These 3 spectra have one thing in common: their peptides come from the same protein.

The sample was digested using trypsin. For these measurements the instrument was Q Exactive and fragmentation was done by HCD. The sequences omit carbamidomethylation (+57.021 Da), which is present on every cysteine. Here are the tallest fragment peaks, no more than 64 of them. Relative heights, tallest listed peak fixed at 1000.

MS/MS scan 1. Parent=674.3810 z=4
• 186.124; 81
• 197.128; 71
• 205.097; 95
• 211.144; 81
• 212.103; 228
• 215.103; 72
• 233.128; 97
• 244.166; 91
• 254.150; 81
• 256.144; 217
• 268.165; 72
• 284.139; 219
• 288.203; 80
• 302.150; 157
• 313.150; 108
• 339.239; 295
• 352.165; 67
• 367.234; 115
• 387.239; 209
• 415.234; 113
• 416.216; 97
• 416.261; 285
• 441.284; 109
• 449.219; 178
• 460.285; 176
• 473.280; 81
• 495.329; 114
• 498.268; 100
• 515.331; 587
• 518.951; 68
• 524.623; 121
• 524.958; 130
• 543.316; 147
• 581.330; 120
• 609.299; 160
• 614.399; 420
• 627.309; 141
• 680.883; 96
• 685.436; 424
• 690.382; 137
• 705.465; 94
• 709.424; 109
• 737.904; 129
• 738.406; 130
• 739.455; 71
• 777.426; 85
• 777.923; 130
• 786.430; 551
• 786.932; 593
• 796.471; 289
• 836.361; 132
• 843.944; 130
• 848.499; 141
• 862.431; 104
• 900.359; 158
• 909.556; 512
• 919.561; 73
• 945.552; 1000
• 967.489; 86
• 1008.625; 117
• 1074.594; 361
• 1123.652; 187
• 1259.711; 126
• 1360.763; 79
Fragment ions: 186.124 (GK internal); 197.128 (PV internal); 205.097 (b2); 211.144 (PL internal); 212.103 (PN internal); 215.103 (VD internal); 254.150 (PVG internal); 268.165 (GPL internal); 284.139 (b3-H2O); 288.203 (y2); 302.150 (b3); 313.150 (PNT internal); 339.239 (PLK internal); 367.234 (PVGL internal); 387.239 (a4); 415.234 (b4); 416.216 (TGKE internal); 416.261 (y3); 473.280 (y8++); 498.268 (PNTGK internal); 515.331 (y4); 524.623 (y14+++); 524.958 (y14+++ iso1); 581.330 (PVGLVD internal); 614.399 (y5); 627.309 (PNTGKE internal); 680.883 (y12++); 685.436 (y6); 737.904 (y13++); 738.406 (y13++ iso1); 739.455 (b7); 777.426 (y14-H2O++); 777.923 (y14-NH3++); 786.430 (y14++); 786.932 (y14++ iso1); 796.471 (b8); 843.944 (y15++); 848.499 (y7); 909.556 (b9); 945.552 (y8); 1008.625 (b10); 1074.594 (y9); 1123.652 (b11); 1259.711 (y11); 1360.763 (y12)
Candidate: FGPLKPVGLVDPNTGKEPYAVVQLR
Assignment confidence: very strong, 99%

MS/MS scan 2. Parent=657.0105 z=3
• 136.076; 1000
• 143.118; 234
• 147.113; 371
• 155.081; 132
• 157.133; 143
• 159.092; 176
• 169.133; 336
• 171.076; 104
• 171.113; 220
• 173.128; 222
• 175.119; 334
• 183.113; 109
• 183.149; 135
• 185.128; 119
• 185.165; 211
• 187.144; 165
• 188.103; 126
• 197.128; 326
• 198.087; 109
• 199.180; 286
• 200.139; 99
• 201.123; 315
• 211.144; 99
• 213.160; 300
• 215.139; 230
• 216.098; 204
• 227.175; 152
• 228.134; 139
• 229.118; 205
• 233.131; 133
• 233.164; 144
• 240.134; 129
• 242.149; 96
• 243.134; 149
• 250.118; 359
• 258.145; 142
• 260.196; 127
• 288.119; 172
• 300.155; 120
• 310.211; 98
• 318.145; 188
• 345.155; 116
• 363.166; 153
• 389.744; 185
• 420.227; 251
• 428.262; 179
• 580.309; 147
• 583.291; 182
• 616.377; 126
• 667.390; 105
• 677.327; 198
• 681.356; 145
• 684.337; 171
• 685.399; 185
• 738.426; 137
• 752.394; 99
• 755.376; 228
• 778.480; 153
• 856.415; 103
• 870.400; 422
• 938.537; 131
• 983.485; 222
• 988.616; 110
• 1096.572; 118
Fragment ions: 136.076 (immonium Y); 147.113 (y1); 188.103 (a2); 198.087 (b2-H2O); 216.098 (b2); 260.196 (y2); 288.119 (DAT internal); 300.155 (LDA internal); 310.211 (PVL internal); 345.155 (b3-H2O); 363.166 (b3); 420.227 (y3); 583.291 (y4); 677.327 (b6); 681.356 (y12-H2O++); 684.337 (y5); 755.376 (y6); 856.415 (b8-NH3); 870.400 (y7); 983.485 (y8); 1096.572 (y9)
Candidate: NTFINSPVLLDATYCLK
Assignment confidence: very strong, 99%

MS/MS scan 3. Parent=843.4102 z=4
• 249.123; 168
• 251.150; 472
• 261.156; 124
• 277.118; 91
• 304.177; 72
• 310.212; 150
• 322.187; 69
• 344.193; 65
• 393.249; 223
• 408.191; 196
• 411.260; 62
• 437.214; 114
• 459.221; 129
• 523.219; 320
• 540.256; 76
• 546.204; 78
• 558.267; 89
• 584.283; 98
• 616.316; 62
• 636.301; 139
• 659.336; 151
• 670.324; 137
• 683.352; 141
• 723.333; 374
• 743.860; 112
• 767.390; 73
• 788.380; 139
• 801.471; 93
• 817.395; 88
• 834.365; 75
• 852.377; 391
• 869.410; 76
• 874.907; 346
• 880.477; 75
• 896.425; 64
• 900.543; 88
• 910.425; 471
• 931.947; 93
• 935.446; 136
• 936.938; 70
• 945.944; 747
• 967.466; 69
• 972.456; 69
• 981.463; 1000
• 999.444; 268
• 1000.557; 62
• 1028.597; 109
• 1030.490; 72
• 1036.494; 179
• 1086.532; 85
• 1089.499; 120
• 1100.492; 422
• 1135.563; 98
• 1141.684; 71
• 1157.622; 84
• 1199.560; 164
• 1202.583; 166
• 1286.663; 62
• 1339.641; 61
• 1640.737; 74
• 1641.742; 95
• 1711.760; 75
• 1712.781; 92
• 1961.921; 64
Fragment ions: 249.123 (TF internal); 251.150 (b2); 261.156 (y2); 277.118 (FE internal); 304.177 (b3-H2O); 310.212 (PIV internal); 322.187 (b3); 344.193 (y3-CH4SO); 408.191 (y3); 411.260 (PIVT internal); 437.214 (b4); 459.221 (y4-CH4SO); 523.219 (y4); 584.283 (b5); 636.301 (y5); 659.336 (y6-CH4SO); 670.324 (b12++); 683.352 (b6); 723.333 (y6); 743.860 (b13++); 767.390 (y14-H2O++); 788.380 (y7-CH4SO); 817.395 (b14++); 834.365 (y7-H2O); 852.377 (y7); 869.410 (b8); 874.907 (b15++); 910.425 (b16++); 935.446 (y8-CH4SO); 936.938 (b17-H2O++); 945.944 (b17++); 972.456 (b18-H2O++); 981.463 (b18++); 999.444 (y8); 1036.494 (y9-CH4SO); 1086.532 (b20++); 1089.499 (b10); 1100.492 (y9); 1135.563 (y10-CH4SO); 1199.560 (y10); 1202.583 (b11); 1339.641 (b12); 1961.921 (b18)
Candidate: HLADFVGEGYLHFFDAAAPIVTFESIDM[Oxidation]NK
Assignment confidence: very strong, 99%

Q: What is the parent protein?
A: Methylenetetrahydrofolate--tRNA-(uracil-5-)-methyltransferase TrmFO (trmFO, A3DCM0, Acetivibrio thermocellus).

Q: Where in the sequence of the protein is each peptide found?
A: HLADFVGEGYLHFFDAAAPIVTFESIDMNK (146-175), FGPLKPVGLVDPNTGKEPYAVVQLR (242-266), NTFINSPVLLDATYCLK (313-329).

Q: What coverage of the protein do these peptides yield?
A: 72/436 residues (17%).